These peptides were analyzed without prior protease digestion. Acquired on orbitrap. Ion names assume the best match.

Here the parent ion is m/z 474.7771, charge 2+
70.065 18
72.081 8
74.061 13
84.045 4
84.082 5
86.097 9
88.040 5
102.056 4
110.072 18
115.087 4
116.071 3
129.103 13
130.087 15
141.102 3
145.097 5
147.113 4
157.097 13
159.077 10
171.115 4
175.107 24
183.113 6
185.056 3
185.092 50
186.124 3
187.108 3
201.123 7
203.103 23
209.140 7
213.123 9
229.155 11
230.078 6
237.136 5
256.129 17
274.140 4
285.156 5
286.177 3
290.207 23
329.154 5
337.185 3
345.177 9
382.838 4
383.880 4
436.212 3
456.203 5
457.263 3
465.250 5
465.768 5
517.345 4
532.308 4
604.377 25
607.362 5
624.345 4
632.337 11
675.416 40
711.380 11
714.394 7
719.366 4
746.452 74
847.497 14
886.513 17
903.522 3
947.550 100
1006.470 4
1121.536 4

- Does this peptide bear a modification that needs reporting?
  No, none.

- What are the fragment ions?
  74.061 = a1, 84.082 = imm. K-NH3, 86.097 = imm. L/I, 129.103 = y1-H2O, 130.087 = y1-NH3, 147.113 = y1, 159.077 = int AS, 175.107 = a2, 183.113 = int SI-H2O, 185.092 = b2-H2O, 201.123 = int SI, 203.103 = b2, 256.129 = b3-H2O, 274.140 = b3, 345.177 = b4, 465.768 = p-H2O++, 517.345 = y4, 604.377 = y5, 675.416 = y6, 746.452 = y7, 847.497 = y8

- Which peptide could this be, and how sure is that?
  1. TTAASIRTK	99%

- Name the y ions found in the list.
  y1, y4, y5, y6, y7 and y8.

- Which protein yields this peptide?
  Trophinin (TRO, Q12816), residues 247 to 255.

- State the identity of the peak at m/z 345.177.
  The signal at m/z 345.177 is annotated b4: the first 4 residues (TTAA), charge 1+.

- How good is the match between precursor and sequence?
  The calculated m/z is 474.7773, so the error is -0.4 ppm.